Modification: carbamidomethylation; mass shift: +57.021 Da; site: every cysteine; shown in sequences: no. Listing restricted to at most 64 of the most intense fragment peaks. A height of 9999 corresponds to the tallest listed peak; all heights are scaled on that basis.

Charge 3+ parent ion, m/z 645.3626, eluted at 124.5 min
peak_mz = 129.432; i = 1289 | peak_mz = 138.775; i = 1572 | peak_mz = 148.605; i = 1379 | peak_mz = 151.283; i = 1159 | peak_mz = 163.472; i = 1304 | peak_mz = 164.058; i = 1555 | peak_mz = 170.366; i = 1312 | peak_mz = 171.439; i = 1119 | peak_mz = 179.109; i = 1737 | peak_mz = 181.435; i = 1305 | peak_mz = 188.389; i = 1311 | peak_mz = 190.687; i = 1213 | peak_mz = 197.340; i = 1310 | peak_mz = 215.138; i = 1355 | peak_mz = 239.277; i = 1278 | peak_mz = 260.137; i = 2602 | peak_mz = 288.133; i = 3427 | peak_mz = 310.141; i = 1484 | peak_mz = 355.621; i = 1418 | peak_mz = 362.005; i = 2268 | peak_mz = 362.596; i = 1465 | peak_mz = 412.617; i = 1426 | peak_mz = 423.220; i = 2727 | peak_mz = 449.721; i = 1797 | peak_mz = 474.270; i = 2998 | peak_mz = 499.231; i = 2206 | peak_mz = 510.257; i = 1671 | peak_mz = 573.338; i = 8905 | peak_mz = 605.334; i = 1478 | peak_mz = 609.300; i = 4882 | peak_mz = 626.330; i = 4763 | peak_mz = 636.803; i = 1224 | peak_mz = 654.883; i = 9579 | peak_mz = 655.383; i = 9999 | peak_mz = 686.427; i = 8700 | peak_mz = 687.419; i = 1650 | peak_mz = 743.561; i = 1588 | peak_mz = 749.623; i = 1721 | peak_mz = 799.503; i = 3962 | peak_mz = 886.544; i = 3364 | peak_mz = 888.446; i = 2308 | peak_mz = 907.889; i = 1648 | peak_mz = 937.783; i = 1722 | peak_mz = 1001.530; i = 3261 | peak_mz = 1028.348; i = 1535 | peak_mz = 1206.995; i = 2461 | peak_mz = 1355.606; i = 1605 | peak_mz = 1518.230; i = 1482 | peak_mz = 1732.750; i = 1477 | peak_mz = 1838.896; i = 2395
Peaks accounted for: y3 474.270, y4 573.338, y5 686.427, y6 799.503, y7 886.544, y11^2 654.883, b7 626.330, b7-NH3 609.300, int(PPD) 310.141, int(PPDLS) 510.257, y11^2 13C 655.383
Suggested sequence: AANQGALPPDLSLIVK(succ)AR
Assignment confidence: strong
Mods: succinylation on K16
Calculated mass: 1933.0633 Da
Backbone bonds with an ion: 6 of 17
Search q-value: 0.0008
Neutral mass: 1933.066 Da
Order not shown by the fragments: A1-L7, P8-L11, K16-R18

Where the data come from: Species: Saccharomyces cerevisiae. Sample details: material: mitochondria (mitoplasts); genotype: wild type; extract: anti-succinyllysine enrichment. Peptides were generated by digestion with trypsin. Peptides were fragmented with HCD and the spectra were recorded on LTQ Orbitrap Elite.